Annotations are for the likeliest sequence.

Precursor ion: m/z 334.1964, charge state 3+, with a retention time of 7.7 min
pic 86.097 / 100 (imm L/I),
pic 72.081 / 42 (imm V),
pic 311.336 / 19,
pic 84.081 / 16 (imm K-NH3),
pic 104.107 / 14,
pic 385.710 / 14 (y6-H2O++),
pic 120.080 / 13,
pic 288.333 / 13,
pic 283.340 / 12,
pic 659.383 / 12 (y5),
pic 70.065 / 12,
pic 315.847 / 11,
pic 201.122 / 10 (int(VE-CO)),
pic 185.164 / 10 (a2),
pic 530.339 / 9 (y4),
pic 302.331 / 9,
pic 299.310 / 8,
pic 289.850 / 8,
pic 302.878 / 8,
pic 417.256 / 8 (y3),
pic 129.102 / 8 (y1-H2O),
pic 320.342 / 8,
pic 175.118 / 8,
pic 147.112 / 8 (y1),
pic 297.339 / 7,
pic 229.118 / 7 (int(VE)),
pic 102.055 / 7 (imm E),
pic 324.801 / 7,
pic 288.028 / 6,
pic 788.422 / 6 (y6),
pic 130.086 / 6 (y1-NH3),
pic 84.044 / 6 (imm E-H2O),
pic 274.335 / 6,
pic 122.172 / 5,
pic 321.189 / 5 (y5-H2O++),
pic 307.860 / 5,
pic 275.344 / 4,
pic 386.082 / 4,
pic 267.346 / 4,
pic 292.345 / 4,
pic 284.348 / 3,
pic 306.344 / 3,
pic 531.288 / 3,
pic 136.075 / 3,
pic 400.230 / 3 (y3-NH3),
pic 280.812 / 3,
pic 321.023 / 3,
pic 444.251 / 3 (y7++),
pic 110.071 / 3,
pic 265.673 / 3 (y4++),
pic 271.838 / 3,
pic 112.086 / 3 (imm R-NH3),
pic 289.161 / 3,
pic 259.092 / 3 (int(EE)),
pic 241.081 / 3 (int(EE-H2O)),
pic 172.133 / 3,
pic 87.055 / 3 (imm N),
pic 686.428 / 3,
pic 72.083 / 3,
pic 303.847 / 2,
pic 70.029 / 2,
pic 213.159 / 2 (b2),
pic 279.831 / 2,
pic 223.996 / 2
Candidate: IVEEINRK
Estimated probability: 0.99
Also possible: none
Calculated monoisotopic mass: 999.5713 Da | Precursor error: -3.9 ppm | Intensity explained: 55% | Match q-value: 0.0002 | Taxon: Mus musculus | Measured neutral mass: 999.567 Da | Order not shown by the fragments: N6-R7

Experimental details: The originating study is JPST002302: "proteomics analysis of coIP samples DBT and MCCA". Taxonomy: Mus musculus. Experimental condition: genotype: wild type; treatment: anti-DBT antibody pull-down. Proteolysis was carried out with trypsin. MS2 spectra: HCD, acquired on Q Exactive.